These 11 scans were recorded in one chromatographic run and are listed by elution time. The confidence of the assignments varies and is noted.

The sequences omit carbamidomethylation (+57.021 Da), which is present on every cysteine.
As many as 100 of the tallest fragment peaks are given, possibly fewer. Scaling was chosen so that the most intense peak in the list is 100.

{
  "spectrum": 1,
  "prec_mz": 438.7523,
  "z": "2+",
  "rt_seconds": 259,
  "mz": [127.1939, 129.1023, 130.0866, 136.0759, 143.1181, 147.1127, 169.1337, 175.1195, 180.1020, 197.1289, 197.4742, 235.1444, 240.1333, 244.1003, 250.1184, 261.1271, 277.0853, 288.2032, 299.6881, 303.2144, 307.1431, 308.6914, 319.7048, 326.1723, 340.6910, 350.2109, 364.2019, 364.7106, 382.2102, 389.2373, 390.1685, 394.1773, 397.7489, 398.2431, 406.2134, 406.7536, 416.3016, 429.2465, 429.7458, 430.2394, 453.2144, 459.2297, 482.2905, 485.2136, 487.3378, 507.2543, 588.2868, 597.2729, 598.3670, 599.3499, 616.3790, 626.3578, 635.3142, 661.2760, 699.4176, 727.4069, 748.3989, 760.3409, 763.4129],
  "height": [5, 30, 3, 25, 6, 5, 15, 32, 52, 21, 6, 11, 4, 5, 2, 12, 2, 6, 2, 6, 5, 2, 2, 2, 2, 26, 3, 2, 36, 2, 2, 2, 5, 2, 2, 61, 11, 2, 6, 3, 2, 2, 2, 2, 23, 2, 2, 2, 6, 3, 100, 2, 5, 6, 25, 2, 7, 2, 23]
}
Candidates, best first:
* LM[Oxidation]EALKR (good, 95%)
Annotation: 616.3790: y5; 406.7536: p-64^2+; 382.2102: y6^2+; 175.1195: y1; 350.2109: y6-64^2+; 699.4176: y6-64; 487.3378: y4; 763.4129: y6; 197.1289: b2-64; 261.1271: b2; 416.3016: y3; 598.3670: y5-18; 303.2144: y2; 429.7458: p-18^2+; 430.2394: p-17^2+; 599.3499: y5-17; 299.6881: y5-18^2+; 277.0853: internal M[Oxidation]E; 390.1685: b3; 308.6914: y5^2+; 326.1723: b3-64

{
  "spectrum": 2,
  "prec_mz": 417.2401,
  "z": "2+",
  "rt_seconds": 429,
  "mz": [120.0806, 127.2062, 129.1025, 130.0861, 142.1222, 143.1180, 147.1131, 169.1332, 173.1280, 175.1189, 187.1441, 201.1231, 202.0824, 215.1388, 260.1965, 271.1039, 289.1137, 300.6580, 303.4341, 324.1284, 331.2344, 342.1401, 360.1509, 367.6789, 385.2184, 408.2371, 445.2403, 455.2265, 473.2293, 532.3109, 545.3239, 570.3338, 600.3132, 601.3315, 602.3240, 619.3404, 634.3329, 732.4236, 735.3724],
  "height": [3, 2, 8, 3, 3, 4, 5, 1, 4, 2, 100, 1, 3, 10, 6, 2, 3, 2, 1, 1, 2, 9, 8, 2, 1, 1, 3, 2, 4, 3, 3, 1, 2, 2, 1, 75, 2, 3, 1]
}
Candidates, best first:
* TISNSALK (good, 95%)
Annotation: 187.1441: a2; 619.3404: y6; 215.1388: b2; 360.1509: internal SNSA; 129.1025: y1-18; 260.1965: y2; 147.1131: y1; 732.4236: y7; 130.0861: y1-17; 202.0824: internal SN; 532.3109: y5; 289.1137: internal SNS; 601.3315: y6-18; 331.2344: y3; 271.1039: internal SNS-18; 201.1231: y4-17^2+; 408.2371: p-18^2+

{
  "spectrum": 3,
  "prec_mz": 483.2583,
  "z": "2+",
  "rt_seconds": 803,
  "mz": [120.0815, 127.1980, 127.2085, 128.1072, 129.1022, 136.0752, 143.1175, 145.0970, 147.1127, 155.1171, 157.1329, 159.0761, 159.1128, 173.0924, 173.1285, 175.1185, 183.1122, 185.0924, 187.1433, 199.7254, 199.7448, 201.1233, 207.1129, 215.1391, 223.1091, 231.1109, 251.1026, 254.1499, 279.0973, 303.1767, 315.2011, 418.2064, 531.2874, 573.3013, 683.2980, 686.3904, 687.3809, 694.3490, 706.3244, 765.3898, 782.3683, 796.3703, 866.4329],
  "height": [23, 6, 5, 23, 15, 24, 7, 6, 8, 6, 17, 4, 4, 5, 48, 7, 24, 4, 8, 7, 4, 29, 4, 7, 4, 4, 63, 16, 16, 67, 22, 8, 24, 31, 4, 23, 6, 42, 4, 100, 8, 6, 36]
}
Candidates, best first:
* TVAYIDQR (good, 90%)
Annotation: 765.3898: y6; 303.1767: y2; 173.1285: a2; 694.3490: y5; 201.1233: b2; 136.0752: Y immonium; 531.2874: y4; 183.1122: b2-18; 254.1499: b3-18; 418.2064: y3; 175.1185: y1

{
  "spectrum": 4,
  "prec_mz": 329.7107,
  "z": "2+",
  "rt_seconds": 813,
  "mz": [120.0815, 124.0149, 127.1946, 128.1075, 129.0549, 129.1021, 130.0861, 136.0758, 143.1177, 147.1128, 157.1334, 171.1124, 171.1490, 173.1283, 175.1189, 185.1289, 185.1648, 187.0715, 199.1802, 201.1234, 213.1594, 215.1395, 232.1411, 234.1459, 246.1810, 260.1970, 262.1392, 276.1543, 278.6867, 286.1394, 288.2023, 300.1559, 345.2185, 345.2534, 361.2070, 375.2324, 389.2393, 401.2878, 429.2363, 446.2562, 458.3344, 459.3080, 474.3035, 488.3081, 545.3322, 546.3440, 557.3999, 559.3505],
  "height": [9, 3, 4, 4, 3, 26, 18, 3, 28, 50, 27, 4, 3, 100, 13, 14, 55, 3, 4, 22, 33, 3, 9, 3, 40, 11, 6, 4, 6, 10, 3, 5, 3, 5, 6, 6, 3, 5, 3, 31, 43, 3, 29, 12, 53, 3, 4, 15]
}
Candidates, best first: unassigned

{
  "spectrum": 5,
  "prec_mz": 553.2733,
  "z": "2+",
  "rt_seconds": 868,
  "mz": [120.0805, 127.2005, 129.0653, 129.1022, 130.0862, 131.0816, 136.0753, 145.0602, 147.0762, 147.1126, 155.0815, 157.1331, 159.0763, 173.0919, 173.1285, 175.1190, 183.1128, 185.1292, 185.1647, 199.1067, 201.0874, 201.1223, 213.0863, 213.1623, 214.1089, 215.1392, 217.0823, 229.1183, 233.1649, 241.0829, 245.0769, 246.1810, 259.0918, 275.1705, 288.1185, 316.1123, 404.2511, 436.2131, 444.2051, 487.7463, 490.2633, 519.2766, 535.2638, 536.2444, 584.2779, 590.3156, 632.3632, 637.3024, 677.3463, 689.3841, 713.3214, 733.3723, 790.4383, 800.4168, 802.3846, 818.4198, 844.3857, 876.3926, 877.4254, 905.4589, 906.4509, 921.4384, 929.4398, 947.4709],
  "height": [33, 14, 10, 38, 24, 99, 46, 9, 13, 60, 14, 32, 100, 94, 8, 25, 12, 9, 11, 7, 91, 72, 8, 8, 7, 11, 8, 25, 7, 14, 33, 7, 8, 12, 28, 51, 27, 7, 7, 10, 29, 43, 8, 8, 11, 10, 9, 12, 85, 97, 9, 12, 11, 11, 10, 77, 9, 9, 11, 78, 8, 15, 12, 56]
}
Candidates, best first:
* SAEEGLDSAVK (firm, 99%)
Annotation: 159.0763: b2; 131.0816: a2; 689.3841: y7; 818.4198: y8; 147.1126: y1; 947.4709: y9; 316.1123: internal EEG; 519.2766: y5; 129.1022: y1-18; 288.1185: b3; 404.2511: y4; 130.0862: y1-17; 800.4168: y8-18; 632.3632: y6; 246.1810: y2

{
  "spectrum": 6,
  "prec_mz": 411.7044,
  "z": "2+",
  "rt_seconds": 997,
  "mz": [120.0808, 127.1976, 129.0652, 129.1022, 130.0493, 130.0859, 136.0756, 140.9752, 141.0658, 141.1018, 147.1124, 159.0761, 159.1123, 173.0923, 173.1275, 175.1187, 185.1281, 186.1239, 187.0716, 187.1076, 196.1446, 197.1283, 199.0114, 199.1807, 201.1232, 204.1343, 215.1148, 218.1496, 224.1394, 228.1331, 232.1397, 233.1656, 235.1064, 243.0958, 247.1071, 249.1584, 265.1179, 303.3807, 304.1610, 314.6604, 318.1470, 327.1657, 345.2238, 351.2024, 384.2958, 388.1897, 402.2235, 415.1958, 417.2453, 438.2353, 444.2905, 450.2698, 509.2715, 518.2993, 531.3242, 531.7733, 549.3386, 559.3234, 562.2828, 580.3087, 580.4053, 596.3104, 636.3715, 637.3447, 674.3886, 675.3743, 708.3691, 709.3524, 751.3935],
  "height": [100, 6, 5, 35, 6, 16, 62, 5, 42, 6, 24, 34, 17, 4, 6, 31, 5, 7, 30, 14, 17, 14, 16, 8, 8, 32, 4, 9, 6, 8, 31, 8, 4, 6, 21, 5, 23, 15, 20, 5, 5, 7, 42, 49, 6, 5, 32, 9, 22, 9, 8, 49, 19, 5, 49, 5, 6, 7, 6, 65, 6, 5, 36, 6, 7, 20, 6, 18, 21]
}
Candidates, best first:
* [Acetyl]-AEAAGYAK (good, 90%)
Annotation: 580.3087: y6; 136.0756: Y immonium; 129.1022: y1-18; 147.1124: y1; 509.2715: y5; 709.3524: y7; 130.0859: y1-17; 438.2353: y4; 218.1496: y2; 201.1232: y2-17; 243.0958: b2

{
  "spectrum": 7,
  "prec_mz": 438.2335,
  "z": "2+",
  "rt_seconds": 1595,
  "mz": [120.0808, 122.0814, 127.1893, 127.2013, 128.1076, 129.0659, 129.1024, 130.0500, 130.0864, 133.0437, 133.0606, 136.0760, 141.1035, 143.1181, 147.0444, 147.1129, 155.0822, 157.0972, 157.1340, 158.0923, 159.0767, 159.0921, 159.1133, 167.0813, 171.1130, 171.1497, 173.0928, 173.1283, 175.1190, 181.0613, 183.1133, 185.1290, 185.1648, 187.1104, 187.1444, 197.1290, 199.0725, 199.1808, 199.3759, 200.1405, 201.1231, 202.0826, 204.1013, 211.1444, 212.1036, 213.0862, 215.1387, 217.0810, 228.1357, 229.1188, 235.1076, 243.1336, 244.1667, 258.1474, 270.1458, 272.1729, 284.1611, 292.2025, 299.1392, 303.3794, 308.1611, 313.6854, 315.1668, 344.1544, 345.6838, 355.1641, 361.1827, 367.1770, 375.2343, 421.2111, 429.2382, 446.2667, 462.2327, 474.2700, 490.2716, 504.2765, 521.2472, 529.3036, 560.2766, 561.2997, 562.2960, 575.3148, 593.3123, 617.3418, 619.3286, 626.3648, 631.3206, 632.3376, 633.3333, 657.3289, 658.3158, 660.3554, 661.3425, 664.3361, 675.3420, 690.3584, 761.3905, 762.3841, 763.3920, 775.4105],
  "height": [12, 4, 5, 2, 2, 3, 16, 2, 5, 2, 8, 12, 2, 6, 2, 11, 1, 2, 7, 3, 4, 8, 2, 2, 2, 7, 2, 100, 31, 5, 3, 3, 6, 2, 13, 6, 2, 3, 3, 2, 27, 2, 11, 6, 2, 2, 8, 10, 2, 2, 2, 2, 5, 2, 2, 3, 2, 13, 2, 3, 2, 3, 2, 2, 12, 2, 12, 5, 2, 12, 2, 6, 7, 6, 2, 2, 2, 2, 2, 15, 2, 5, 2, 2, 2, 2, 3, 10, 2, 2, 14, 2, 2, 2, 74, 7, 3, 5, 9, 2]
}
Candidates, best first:
* TVGGGELSR (good, 85%)
* another sequence or form (speculative, 15%)
Annotation: 173.1283: a2; 675.3420: y7; 175.1190: y1; 201.1231: b2; 129.1024: internal VG-28; 561.2997: y5; 658.3158: y7-17; 215.1387: internal EL-28; 158.0923: y1-17; 183.1133: b2-18; 157.0972: internal VG; 258.1474: b3; 504.2765: y4; 243.1336: internal EL; 657.3289: y7-18; 315.1668: b4; 375.2343: y3

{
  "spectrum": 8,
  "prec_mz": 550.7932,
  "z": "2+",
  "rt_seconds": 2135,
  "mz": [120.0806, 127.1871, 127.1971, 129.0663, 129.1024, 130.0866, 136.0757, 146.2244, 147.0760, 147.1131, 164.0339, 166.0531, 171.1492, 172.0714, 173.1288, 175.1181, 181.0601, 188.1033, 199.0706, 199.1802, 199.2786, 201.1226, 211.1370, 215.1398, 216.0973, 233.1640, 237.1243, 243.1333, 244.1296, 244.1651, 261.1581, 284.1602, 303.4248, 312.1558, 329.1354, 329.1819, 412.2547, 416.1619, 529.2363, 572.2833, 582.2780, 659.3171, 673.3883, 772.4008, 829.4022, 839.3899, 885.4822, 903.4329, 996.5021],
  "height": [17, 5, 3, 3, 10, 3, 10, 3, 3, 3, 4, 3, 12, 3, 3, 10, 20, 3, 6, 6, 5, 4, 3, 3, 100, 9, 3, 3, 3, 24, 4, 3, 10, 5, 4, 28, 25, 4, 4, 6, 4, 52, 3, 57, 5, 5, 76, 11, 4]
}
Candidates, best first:
* SQLISCPAPK (firm, 98%)
Annotation: 216.0973: b2; 885.4822: y8; 772.4008: y7; 659.3171: y6; 329.1819: b3; 412.2547: y4; 244.1651: y2; 129.1024: y1-18; 572.2833: y5; 199.0706: b2-17; 312.1558: b3-17; 416.1619: internal SCPA; 201.1226: internal IS; 173.1288: internal IS-28; 147.1131: y1; 188.1033: a2; 130.0866: y1-17

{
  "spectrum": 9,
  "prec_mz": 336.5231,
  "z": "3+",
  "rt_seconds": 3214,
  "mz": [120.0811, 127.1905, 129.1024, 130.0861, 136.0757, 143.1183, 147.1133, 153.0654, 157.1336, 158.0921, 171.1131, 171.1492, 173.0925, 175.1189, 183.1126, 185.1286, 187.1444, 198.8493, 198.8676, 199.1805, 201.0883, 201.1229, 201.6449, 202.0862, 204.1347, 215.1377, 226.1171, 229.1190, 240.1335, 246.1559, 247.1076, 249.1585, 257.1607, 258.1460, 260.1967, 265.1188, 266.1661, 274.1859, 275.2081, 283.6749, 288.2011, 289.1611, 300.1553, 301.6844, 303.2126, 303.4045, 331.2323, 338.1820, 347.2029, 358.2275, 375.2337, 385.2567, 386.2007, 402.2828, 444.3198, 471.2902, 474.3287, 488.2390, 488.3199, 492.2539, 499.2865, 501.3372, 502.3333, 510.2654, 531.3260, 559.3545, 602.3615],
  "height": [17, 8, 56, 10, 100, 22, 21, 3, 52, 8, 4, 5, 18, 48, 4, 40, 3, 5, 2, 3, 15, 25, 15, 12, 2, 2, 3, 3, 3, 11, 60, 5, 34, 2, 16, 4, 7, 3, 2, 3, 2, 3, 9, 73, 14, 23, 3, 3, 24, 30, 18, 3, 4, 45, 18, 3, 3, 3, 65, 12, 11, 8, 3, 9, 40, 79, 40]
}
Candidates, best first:
* EYLAEVKR (good, 95%)
Annotation: 136.0757: Y immonium; 301.6844: y5^2+; 175.1189: y1; 402.2828: y3; 531.3260: y4; 602.3615: y5; 257.1607: y4-18^2+; 358.2275: y6^2+; 201.6449: y3^2+; 303.2126: y2; 300.1553: internal AEV; 158.0921: y1-17; 266.1661: y4^2+; 265.1188: a2; 385.2567: y3-17

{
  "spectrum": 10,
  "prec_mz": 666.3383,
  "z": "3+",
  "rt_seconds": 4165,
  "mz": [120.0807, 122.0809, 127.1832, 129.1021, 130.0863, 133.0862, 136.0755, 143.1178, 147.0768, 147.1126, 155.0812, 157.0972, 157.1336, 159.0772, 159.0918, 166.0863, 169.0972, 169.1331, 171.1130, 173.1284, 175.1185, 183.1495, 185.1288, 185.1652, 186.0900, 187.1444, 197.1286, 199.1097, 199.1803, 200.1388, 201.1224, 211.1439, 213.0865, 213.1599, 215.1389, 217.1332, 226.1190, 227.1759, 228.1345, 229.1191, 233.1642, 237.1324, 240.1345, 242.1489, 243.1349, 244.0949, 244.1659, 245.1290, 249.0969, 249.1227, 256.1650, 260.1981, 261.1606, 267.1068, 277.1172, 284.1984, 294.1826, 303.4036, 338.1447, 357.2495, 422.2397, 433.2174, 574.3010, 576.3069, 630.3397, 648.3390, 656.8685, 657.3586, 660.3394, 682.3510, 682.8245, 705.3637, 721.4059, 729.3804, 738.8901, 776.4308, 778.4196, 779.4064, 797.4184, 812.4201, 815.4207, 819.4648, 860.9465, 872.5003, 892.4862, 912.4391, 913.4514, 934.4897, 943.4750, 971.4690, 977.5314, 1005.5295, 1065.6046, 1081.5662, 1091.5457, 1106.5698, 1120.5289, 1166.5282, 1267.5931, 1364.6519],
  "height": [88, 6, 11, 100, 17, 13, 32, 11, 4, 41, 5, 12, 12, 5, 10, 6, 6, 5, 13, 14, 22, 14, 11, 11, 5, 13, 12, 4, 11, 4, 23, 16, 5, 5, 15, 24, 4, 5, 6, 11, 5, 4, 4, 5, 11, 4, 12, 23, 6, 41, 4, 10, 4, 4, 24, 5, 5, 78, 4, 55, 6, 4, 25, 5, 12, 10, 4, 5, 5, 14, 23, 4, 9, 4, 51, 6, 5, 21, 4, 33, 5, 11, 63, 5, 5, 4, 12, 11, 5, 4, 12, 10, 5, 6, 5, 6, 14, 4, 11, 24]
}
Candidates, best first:
* FEPFITRYPTDSADPLK (firm, 99%)
Annotation: 129.1021: y1-18; 120.0807: F immonium; 860.9465: y15^2+; 357.2495: y3; 738.8901: y13^2+; 249.1227: a2; 147.1126: y1; 812.4201: y14^2+; 136.0755: Y immonium; 574.3010: y15^3+; 277.1172: b2; 130.0863: y1-17; 682.3510: y12^2+; 630.3397: y6; 260.1981: y2; 778.4196: internal PFITRY; 943.4750: y9; 576.3069: b9^2+; 660.3394: p-18^3+

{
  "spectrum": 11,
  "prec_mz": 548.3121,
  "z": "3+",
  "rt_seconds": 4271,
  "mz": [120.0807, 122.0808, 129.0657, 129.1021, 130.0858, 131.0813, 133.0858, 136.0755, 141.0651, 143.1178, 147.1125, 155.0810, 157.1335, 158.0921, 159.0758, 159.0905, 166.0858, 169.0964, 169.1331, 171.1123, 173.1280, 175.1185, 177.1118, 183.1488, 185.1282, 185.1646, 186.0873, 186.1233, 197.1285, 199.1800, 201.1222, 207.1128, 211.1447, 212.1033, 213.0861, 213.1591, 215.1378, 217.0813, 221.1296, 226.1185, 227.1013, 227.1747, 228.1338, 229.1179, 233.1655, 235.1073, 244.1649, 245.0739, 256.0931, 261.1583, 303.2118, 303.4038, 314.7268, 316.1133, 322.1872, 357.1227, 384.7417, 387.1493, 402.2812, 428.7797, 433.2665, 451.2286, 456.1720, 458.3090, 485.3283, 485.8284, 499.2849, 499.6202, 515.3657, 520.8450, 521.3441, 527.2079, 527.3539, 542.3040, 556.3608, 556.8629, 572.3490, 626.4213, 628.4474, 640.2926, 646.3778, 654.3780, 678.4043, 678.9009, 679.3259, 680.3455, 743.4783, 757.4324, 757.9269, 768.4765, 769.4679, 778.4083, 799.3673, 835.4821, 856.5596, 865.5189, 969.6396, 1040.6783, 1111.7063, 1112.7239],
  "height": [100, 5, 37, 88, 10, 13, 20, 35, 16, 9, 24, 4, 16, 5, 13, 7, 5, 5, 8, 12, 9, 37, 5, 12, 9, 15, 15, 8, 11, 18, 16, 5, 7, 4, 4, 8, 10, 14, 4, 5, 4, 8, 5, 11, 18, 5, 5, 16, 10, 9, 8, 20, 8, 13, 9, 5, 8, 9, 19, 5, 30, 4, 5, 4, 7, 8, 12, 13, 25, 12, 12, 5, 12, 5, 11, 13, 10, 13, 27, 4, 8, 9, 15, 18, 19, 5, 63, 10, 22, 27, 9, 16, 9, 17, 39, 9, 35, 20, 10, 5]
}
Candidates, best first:
* GAGTDEAALIDILVKR with an M+1 precursor (good, 90%)
Annotation: 743.4783: y6; 856.5596: y7; 175.1185: y1; 129.0657: b2; 969.6396: y8; 628.4474: y5; 515.3657: y4; 1040.6783: y9; 402.2812: y3; 678.9009: y12^2+ M+1; 678.4043: y12^2+; 186.0873: b3; 556.8629: y10^2+ M+1; 316.1133: internal DEA; 521.3441: y9^2+ M+1; 520.8450: y9^2+; 556.3608: y10^2+; 757.4324: y14^2+; 1111.7063: y10; 387.1493: internal DEAA; 303.2118: y2; 314.7268: y5^2+; 485.8284: y8^2+ M+1; 485.3283: y8^2+; 428.7797: y7^2+; 542.3040: p-17^3+; 158.0921: a3

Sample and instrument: Cleaved with trypsin. Fragmented using HCD.